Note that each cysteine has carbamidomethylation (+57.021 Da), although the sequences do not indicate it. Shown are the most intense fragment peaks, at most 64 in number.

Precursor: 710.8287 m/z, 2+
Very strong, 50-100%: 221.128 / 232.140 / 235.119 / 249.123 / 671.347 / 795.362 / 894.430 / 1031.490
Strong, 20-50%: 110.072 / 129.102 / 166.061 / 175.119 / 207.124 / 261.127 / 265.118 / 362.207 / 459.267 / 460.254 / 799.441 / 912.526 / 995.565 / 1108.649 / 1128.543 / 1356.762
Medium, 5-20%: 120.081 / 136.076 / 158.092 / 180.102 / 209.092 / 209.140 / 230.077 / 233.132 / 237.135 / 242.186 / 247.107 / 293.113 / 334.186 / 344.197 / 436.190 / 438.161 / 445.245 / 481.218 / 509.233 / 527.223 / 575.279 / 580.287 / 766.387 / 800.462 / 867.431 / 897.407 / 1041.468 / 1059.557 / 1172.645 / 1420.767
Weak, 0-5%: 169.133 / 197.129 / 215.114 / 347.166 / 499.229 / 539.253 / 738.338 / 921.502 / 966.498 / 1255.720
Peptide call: EYPHVGYDLDGR (near certain)
Modified residues: none
Chemical formula: C63H89N17O21
Matched intensity: 35%
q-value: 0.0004
Source protein: Ribosome biogenesis protein BOP1 homolog (LOC118267906, A0A9R0ETG4)
Position in protein: 207-218
Protein's organism: Spodoptera frugiperda
Precursor neutral mass: 1419.643 Da
Explained peaks:
m/z 232.140: y2
m/z 795.362: y7
m/z 894.430: y8
m/z 1031.490: y9
m/z 1128.543: y10
m/z 265.118: a2
m/z 175.119: y1
m/z 110.072: imm. H
m/z 460.254: y4
m/z 136.076: imm. Y
m/z 334.186: PHV internal
m/z 293.113: b2
m/z 527.223: b4
m/z 158.092: y1-NH3
m/z 575.279: y5
m/z 738.338: y6
m/z 347.166: y3
m/z 499.229: a4
m/z 215.114: y2-NH3

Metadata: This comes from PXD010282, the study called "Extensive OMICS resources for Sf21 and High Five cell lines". The study covers Spodoptera frugiperda and Trichoplusia ni. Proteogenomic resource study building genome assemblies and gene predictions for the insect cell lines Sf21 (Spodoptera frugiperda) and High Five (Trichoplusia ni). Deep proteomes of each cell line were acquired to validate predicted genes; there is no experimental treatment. Experimental condition: strain: Sf21; material: cells; extract: tryptic peptides, high pH reversed-phase prefractionated; method: MaxQuant Andromeda peak list, HCD FTMS. Digestion: trypsin. Charge deconvolution was applied to those fragments whose charge was readable.